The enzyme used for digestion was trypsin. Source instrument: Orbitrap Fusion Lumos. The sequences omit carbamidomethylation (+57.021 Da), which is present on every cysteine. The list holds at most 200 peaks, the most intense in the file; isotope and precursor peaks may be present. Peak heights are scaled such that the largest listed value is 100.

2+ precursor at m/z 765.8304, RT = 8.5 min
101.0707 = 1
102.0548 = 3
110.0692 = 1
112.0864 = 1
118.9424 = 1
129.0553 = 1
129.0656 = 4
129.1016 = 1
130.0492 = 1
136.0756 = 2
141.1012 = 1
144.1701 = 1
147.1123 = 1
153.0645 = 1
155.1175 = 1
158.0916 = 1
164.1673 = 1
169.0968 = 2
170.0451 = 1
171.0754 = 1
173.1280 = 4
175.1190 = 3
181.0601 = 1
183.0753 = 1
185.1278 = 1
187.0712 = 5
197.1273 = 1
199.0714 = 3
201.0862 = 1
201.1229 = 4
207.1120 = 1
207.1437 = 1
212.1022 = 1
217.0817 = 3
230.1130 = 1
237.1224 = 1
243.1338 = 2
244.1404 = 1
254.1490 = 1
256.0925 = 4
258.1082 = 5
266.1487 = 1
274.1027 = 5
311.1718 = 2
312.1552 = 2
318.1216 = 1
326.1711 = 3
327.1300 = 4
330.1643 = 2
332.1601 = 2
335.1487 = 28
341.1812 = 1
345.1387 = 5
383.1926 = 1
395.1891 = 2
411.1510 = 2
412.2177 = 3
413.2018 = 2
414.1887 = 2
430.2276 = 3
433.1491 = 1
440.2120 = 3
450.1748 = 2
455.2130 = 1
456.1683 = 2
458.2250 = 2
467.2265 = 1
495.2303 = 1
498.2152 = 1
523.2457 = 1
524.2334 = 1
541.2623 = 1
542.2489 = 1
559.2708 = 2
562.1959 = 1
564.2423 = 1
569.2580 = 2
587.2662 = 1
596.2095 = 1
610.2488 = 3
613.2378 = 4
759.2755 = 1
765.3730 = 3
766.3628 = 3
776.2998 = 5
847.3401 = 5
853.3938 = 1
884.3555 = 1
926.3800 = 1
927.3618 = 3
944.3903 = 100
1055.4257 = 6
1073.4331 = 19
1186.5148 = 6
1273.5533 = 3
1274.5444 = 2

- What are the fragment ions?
  175.1190 y1 | 335.1487 y2 | 450.1748 y3 | 613.2378 y4 | 776.2998 y5 | 847.3401 y6 | 944.3903 y7 | 1073.4331 y8 | 1186.5148 y9 | 1273.5533 y10 | 129.0656 b2 | 258.1082 b3 | 345.1387 b4 | 458.2250 b5 | 587.2662 b6 | 158.0916 y1-NH3 | 318.1216 y2-NH3 | 433.1491 y3-NH3 | 596.2095 y4-NH3 | 759.2755 y5-NH3 | 926.3800 y7-H2O | 927.3618 y7-NH3 | 1055.4257 y8-H2O | 327.1300 b4-H2O | 440.2120 b5-H2O | 569.2580 b6-H2O | 101.0707 a2 | 230.1130 a3 | 430.2276 a5 | 559.2708 a6 | 141.1012 internal-PA-CO | 169.0968 internal-PA | 173.1280 internal-SL-CO | 187.0712 internal-GE | 199.0714 internal-ES-H2O | 201.1229 internal-SL | 217.0817 internal-ES | 243.1338 internal-LE | 256.0925 internal-GES-H2O | 274.1027 internal-GES | 312.1552 internal-ESL-H2O | 330.1643 internal-ESL | 332.1601 internal-PAY | 610.2488 internal-PAYYD | 102.0548 imm(E) | 112.0864 imm(R-NH3) | 136.0756 imm(Y)

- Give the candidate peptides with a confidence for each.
  AGESLEPAYYDCR 99%

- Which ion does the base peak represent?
  m/z 944.3903 = y7; the last 7 residues (PAYYDCR), charge 1+.

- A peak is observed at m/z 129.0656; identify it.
  That peak, m/z 129.0656, is b2: the first 2 residues (AG), charge 1+.

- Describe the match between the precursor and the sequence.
  The theoretical value, m/z 765.8301, yields a relative error of +0.4 ppm.

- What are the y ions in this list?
  y1, y2, y3, y4, y5, y6, y7, y8, y9 and y10.